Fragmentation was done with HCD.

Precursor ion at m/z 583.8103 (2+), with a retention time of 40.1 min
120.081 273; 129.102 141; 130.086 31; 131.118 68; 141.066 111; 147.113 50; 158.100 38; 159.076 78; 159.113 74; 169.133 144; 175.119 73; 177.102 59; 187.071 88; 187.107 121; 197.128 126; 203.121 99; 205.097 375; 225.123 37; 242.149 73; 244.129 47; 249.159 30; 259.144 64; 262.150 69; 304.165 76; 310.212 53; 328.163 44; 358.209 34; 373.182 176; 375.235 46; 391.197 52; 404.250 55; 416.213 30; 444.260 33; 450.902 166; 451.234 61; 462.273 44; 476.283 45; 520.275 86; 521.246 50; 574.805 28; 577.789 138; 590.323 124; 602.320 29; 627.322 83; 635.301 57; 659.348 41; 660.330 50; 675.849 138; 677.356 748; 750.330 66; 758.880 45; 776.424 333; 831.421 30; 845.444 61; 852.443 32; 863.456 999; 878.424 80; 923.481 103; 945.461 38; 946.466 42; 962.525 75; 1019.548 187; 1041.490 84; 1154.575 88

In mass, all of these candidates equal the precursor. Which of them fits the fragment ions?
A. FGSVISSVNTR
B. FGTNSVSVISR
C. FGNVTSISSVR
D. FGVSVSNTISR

Option D, FGVSVSNTISR. Ion matches (b and y): 6 for A, 6 for B, 4 for C and 13 for D.

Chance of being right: 0.99
Explained peaks: y1 at 175.119, y2 at 262.150, y3 at 375.235, y4 at 476.283, y5 at 590.323, y6 at 677.356, y7 at 776.424, y8 at 863.456, y9 at 962.525, y10 at 1019.548, b2 at 205.097, b3 at 304.165, b4 at 391.197, y3-NH3 at 358.209, y6-H2O at 659.348, y6-NH3 at 660.330, y8-H2O at 845.444, a2 at 177.102, p-H2O++ at 574.805, int VS-CO at 159.113, int VS at 187.107, int GVS at 244.129, int SNTI at 416.213, imm. F at 120.081